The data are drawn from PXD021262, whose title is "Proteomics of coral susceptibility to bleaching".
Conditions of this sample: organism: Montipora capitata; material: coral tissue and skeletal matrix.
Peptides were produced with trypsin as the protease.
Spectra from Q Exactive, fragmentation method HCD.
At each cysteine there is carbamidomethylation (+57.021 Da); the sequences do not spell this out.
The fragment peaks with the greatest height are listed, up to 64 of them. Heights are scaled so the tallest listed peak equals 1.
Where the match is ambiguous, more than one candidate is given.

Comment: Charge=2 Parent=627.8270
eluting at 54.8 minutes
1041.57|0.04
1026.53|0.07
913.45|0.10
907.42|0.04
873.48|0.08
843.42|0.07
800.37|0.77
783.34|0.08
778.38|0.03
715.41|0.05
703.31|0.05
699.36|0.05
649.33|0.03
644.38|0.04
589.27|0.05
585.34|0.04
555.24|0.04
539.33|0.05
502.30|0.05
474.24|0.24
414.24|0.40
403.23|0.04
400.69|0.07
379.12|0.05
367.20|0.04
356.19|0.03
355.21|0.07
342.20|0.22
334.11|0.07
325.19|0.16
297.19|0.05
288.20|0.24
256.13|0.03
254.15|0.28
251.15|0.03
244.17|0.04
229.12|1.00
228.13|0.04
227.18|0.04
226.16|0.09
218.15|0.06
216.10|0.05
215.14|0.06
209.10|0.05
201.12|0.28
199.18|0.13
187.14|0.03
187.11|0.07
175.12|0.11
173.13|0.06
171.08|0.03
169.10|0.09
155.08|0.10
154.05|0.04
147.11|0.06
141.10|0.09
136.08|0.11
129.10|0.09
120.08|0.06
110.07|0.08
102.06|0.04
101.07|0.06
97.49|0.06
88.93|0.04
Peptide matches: {"VEIIPNDQGNR": "98%"}
Mods: none
Elemental formula: C52H87N17O19
Calculated monoisotopic mass: 1253.6364 Da
Precursor mass error: +2.4 ppm
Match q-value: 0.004
Stretches of unproven order: V1-E2, Q8-N10
Interpreted peaks: 229.12 -> b2, 800.37 -> y7, 201.12 -> a2, 474.24 -> y4, 342.20 -> b3, 325.19 -> internal-IPN, 199.18 -> internal-II-CO, 175.12 -> y1, 913.45 -> y8, 783.34 -> y7-NH3, 1026.53 -> y9, 400.69 -> y7++, 101.07 -> immonium Q, 703.31 -> y6, 589.27 -> y5, 102.06 -> immonium E, 227.18 -> internal-II